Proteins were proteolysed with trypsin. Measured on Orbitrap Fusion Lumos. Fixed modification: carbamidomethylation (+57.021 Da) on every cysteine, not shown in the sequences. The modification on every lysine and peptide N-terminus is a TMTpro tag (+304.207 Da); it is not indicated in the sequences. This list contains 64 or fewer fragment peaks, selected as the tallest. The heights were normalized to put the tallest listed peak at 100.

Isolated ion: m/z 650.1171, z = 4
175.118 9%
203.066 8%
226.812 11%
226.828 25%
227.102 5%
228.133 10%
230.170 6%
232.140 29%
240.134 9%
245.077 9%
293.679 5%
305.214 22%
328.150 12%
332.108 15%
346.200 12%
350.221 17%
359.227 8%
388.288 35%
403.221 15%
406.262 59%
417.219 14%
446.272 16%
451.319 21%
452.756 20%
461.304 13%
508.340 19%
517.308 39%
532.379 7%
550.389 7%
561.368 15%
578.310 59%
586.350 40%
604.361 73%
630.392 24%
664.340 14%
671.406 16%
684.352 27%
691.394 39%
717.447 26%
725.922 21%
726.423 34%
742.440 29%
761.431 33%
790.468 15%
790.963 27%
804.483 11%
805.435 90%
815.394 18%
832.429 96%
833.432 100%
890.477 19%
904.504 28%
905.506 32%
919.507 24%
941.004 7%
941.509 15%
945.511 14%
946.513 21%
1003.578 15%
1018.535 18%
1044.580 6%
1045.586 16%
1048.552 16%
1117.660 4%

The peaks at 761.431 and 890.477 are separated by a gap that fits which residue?
Difference 129.046, in line with glutamate (E) (residue mass 129.043).

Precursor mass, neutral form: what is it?
2596.439 Da, where the mass equals 4 times (m/z − 1.00728).

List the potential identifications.
TPTISDEVKQEMLAVATR
Estimated confidence: 99%

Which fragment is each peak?
175.118 = y1, 446.272 = y4, 517.308 = y5, 630.392 = y6, 761.431 = y7, 890.477 = y8, 1018.535 = y9, 725.922 = y10^2, 941.004 = y14^2, 406.262 = b1, 604.361 = b3, 717.447 = b4, 804.483 = b5, 919.507 = b6, 1048.552 = b7, 790.468 = b9^2, 586.350 = b3-H2O, 332.108 = internal-SDE, 305.214 = cleaved tag, 726.423 = y10^2+i, 790.963 = b9^2+i
Likely also present: SGEINVVIPAAVFDGR, charge 3, m/z 650.03; its peaks: 232.140 = y2, 578.310 = b3, 664.340 = y6, 691.394 = b4, 805.435 = b5, 832.429 = y8, 904.504 = b6, 945.511 = y9, 1003.578 = b7, 1044.580 = y10